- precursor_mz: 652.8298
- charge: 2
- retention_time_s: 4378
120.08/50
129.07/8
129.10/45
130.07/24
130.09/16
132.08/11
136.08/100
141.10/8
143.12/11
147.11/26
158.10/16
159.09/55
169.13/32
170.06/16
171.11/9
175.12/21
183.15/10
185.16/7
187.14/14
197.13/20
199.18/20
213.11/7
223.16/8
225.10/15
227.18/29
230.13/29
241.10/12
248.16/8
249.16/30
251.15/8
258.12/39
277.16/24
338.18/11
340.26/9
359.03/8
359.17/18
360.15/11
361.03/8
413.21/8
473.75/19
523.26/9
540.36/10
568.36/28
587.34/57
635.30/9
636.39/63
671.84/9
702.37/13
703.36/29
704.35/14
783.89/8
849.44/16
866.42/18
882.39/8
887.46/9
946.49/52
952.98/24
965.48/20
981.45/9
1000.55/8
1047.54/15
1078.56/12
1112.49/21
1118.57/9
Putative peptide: WATPFDPELTK, very high
Mods: none
Chemical formula: C62H89N13O18
Monoisotopic mass: 1303.6449 Da
Matched intensity: 37%
Protein match: Thyroxine-binding globulin (LOC127375470, A0A8P4KNY5)
Taxon: Dicentrarchus labrax
Precursor neutral mass: 1303.645 Da
Annotation:
120.08,immonium F
129.10,y1-H2O
130.09,y1-NH3
147.11,y1
159.09,immonium W
230.13,a2
248.16,y2
258.12,b2
359.17,b3
360.15,int(PFD)
473.75,y8^2
587.34,y5
702.37,y6
849.44,y7
946.49,y8
1047.54,y9
1118.57,y10

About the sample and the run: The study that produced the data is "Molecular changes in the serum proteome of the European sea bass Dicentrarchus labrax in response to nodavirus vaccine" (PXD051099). The material is from Dicentrarchus labrax. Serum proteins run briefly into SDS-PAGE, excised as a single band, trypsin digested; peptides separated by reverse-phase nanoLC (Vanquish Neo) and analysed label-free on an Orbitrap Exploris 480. The protease here was trypsin. Acquisition instrument: Orbitrap Exploris 480.